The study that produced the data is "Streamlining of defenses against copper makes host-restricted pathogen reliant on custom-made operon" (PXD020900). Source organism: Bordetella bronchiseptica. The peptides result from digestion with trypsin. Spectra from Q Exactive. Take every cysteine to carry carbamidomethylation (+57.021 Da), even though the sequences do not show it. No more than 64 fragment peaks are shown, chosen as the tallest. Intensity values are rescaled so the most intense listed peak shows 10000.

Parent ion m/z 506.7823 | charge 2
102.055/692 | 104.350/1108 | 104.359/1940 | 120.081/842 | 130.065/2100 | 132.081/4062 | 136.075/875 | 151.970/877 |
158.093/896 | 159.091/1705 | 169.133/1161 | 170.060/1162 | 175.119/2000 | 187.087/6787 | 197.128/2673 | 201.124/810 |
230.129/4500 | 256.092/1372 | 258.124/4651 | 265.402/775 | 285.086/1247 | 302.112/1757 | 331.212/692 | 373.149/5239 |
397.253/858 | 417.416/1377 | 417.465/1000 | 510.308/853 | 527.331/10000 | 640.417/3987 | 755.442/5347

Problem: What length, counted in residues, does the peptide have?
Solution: Residues: 9.

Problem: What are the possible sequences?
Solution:
#1 AWDLPVVGR | 0.99

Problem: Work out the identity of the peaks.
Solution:
y5: 527.331
y7: 755.442
b3: 373.149
b2: 258.124
a2: 230.129
y6: 640.417
int(PV): 197.128
y1: 175.119
int(WD): 302.112
W immonium: 159.091
int(PV-CO): 169.133
y1-NH3: 158.093
y5-NH3: 510.308
y3: 331.212

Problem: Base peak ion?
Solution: m/z 527.331 is identified as y5, representing the last 5 residues (PVVGR), charge 1+.

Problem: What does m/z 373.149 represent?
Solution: The peak at m/z 373.149 is b3: the first 3 residues (AWD), charge 1+.

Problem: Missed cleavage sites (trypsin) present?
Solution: Missed sites: 0.

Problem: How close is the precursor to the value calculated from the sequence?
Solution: Theoretical m/z 506.7824; mass error -0.1 ppm.